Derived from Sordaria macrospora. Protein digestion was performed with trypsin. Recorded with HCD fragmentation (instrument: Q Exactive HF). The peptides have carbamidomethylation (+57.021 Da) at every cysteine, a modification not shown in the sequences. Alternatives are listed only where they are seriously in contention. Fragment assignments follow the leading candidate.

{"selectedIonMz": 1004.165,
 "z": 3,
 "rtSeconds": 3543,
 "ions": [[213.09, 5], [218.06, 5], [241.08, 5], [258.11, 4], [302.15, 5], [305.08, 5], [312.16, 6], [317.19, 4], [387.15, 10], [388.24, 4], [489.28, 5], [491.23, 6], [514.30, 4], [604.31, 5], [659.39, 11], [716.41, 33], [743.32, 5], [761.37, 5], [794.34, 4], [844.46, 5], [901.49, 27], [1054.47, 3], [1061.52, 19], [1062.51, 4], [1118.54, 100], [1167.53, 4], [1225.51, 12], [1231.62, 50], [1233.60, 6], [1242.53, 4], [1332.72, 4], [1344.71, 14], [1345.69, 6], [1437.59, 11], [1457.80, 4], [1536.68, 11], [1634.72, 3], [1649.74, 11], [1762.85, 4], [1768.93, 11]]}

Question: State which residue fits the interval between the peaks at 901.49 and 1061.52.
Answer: The peaks are 160.03 apart, matching cysteine (C) with carbamidomethylation with residue mass 160.03.

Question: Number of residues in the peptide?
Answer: It has 28 residues.

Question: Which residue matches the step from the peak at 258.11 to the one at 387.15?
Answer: It works out to 129.04, which fits glutamate (E) (residue mass 129.04).

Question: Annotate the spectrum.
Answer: 1118.54 is y12 | 1231.62 is y13 | 716.41 is y8 | 901.49 is y10 | 1061.52 is y11 | 1344.71 is y14 | 1225.51 is b10-NH3 | 1437.59 is b12-NH3 | 1536.68 is b13-NH3 | 1768.93 is y18 | 659.39 is y7 | 1649.74 is b14-NH3 | 387.15 is b3 | 312.16 is int(PDV) | 844.46 is y9 | 213.09 is int(PD) | 218.06 is int(GC) | 489.28 is y5 | 241.08 is b2-NH3 | 258.11 is b2 | 388.24 is y4 | 1762.85 is b15-NH3 | 1457.80 is y15 | 317.19 is y3

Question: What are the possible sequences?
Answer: QEEINFTNHEPDVLILGCGQGGLTAAAR
Probability: 99%

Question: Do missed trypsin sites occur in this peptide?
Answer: No site was missed.